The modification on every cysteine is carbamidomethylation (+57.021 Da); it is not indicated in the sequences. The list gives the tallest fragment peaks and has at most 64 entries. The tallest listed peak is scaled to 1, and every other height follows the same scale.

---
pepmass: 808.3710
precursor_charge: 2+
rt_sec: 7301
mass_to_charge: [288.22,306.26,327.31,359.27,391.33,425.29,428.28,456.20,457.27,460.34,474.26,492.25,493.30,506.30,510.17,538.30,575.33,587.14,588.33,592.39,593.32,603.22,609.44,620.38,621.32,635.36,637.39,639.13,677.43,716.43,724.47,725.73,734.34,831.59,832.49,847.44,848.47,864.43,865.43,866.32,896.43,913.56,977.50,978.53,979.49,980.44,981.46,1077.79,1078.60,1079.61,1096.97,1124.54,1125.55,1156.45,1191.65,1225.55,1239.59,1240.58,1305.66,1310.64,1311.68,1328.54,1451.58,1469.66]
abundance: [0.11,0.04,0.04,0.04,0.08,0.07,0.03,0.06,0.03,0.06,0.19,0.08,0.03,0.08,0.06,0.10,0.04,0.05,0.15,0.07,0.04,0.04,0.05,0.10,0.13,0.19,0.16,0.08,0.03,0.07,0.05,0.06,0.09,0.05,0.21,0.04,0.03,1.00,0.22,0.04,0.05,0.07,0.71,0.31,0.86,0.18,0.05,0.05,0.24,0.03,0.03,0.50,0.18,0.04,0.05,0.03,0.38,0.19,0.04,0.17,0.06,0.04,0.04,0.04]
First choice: FGTADFINDEDMLK, 99%
Elemental formula: C71H106N16O25S; Precursor error: +2.4 ppm; Explained intensity: 62%; Backbone bonds with an ion: 9 of 13; Source protein: Tyrosine--tRNA ligase (tyrS, Q6MNQ2); Residues: 13-26; Organism: Bdellovibrio bacteriovorus; Observed mass: 1614.727 Da; Residues whose order the peaks leave open: F1-T3, N8-D9, M12-L13
Fragment assignments:
- b3-H2O, 288.22
- b3, 306.26
- b4-H2O, 359.27
- y3, 391.33
- b5-H2O, 474.26
- b5, 492.25
- b5+i, 493.30
- y4, 506.30
- y10(2+), 620.38
- b6-H2O, 621.32
- y5, 635.36
- b6, 639.13
- a7, 724.47
- b7-H2O, 734.34
- y7-NH3, 847.44
- y7, 864.43
- y7+i, 865.43
- y8, 977.50
- y8+i, 978.53
- b9, 981.46
- y9, 1124.54
- y9+i, 1125.55
- b11, 1225.55
- y10, 1239.59
- y10+i, 1240.58
- y11, 1310.64
- y11+i, 1311.68
- a12, 1328.54
- b13, 1469.66

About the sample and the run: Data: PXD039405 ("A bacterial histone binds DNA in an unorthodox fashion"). Proteins were digested with trypsin. Fragmentation used: CID. Fragment m/z values are accurate only to about 0.5.